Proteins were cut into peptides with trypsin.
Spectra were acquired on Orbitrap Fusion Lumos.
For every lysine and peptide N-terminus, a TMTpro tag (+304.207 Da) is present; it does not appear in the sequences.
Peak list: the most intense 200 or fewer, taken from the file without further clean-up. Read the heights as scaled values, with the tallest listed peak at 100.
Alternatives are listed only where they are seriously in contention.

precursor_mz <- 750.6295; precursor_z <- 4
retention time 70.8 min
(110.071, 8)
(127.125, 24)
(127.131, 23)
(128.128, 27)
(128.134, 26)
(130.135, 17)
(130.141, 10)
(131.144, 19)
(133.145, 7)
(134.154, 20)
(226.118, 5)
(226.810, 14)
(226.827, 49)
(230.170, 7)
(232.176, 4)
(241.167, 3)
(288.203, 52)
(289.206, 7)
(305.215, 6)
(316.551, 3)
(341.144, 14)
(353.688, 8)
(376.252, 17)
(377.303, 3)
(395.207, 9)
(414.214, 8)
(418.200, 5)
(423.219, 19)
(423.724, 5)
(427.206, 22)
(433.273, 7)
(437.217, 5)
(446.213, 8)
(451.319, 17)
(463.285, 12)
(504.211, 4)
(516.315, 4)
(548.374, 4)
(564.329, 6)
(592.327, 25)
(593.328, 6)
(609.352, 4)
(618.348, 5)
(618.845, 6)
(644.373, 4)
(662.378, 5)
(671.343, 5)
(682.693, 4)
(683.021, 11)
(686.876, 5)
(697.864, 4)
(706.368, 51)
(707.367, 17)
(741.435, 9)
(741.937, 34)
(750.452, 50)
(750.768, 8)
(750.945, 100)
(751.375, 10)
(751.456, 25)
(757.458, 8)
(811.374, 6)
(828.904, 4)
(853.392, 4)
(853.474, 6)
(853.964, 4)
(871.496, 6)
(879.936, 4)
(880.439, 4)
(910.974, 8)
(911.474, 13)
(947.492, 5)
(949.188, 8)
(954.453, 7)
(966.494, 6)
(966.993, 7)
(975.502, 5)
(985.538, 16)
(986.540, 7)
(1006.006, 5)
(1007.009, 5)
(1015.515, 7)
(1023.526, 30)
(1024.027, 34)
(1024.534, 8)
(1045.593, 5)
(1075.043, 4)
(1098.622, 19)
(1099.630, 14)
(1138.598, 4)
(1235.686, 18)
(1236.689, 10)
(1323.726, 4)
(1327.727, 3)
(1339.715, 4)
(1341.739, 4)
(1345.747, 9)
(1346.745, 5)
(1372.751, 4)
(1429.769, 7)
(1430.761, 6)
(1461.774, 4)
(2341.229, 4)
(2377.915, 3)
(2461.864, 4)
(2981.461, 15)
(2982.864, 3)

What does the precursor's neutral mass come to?
The calculation (m/z − 1.00728) × 4 returns 2998.489 Da.

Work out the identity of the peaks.
y2 +LR	288.20
y4 +LD	516.32
y5 +Q	644.37
y6 +L	757.46
y7 +N	871.50
y8 +N	985.54
y9 +L	1098.62
y10 +H	1235.69
y10(2+)	618.35
y11 +H	1372.75
y11(2+)	686.88
y12 +G	1429.77
y15(2+) +DYI	910.97
y17(2+) +PQ	1023.53
y17(3+)	682.69
b1 +A	376.25
b2 +S	463.29
b3 +E	592.33
b4 +N	706.37
b6 +M(ox)T	954.45
y16-NH3(2+)	966.49
a3	564.33
internal PQ	226.12
internal PQD	341.14
internal PQDY	504.21
H immonium	110.07
whole tag	305.22
reporter	127.13
reporter	127.13
reporter	128.13
reporter	128.13
reporter	130.14
reporter	130.14
reporter	131.14
reporter	133.15
reporter	134.15
y2 iso1	289.21
b3 iso1	593.33
y10(2+) iso1	618.85
b4 iso1	707.37
y15(2+) iso1	911.47
y16-NH3(2+) iso1	966.99
y8 iso1	986.54
y17(2+) iso1	1024.03
y17(2+) iso2	1024.53
y9 iso1	1099.63
y10 iso1	1236.69
y12 iso1	1430.76

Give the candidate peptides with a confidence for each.
ASENM(ox)TPQDYIGHHLNNLQLDLR, near certain